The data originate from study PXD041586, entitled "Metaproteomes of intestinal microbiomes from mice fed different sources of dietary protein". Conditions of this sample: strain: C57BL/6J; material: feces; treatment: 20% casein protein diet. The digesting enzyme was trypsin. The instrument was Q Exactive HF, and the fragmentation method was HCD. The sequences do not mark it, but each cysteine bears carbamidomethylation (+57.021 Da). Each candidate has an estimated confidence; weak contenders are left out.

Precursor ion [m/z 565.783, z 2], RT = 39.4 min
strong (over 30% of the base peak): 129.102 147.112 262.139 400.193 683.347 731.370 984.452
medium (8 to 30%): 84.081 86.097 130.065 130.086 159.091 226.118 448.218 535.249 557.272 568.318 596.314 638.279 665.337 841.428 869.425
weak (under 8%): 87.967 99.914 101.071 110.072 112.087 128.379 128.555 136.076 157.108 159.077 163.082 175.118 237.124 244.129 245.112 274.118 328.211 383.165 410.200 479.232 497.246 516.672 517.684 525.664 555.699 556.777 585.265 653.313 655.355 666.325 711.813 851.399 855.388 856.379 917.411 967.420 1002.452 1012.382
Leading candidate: RQDPVSWDK
Confidence: near certain, 99%
Not ruled out: none found
Calculated monoisotopic mass: 1129.5516 Da
Share of listed intensity explained: 78%
Bond coverage: 6 of 8
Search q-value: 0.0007
Precursor neutral mass: 1129.551 Da
Interpreted peaks:
147.112  y1
262.139  y2
448.218  y3
535.249  y4
731.370  y6
400.193  b3
497.246  b4
596.314  b5
683.347  b6
869.425  b7
984.452  b8
129.102  y1-H2O
130.086  y1-NH3
244.129  y2-H2O
245.112  y2-NH3
383.165  b3-NH3
479.232  b4-H2O
665.337  b6-H2O
666.325  b6-NH3
967.420  b8-NH3
568.318  a5
655.355  a6
841.428  a7
556.777  prec-H2O²⁺
557.272  prec-NH3²⁺
274.118  int SW
585.265  int PVSWD
84.081  imm. K-NH3
101.071  imm. Q
112.087  imm. R-NH3
159.091  imm. W